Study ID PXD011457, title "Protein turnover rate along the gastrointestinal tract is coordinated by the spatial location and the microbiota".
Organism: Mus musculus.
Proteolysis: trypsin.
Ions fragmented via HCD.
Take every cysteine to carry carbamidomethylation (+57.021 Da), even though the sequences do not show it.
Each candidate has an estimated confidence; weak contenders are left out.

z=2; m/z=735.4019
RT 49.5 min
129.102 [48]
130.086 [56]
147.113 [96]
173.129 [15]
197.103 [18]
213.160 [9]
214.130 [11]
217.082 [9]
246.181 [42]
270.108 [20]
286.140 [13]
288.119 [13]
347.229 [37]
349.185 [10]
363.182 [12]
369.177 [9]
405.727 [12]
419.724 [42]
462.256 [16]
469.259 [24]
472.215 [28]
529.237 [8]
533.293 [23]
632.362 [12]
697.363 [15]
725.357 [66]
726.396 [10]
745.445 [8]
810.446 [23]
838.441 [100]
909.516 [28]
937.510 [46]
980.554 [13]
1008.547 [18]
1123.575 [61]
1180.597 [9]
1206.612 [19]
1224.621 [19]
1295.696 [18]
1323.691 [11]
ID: GREEGPVLVADTVK (prob. 0.99)
PTMs: none
Elemental formula: C63H108N18O22
Precursor mass error: +0.5 ppm
Intensity explained: 95%
Bond coverage: 10 of 13
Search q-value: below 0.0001
Source protein: Unconventional myosin-Ia (Myo1a, O88329)
Protein's organism: Mus musculus
Marked peaks: 129.102 y(1)-H2O, 130.086 y(1)-NH3, 147.113 y(1), 197.103 b(2)-NH3, 213.160 int VL, 214.130 b(2), 217.082 int DT, 246.181 y(2), 270.108 int ADT-H2O, 286.140 int VAD, 288.119 int ADT, 347.229 y(3), 363.182 b(7)++, 419.724 b(8)++, 462.256 y(4), 469.259 b(9)++, 472.215 b(4), 529.237 b(5), 533.293 y(5), 632.362 y(6), 697.363 a(7), 725.357 b(7), 726.396 p-H2O++, 745.445 y(7), 810.446 a(8), 838.441 b(8), 909.516 a(9), 937.510 b(9), 980.554 a(10), 1008.547 b(10), 1123.575 b(11), 1206.612 b(12)-H2O, 1224.621 b(12), 1295.696 a(13), 1323.691 b(13)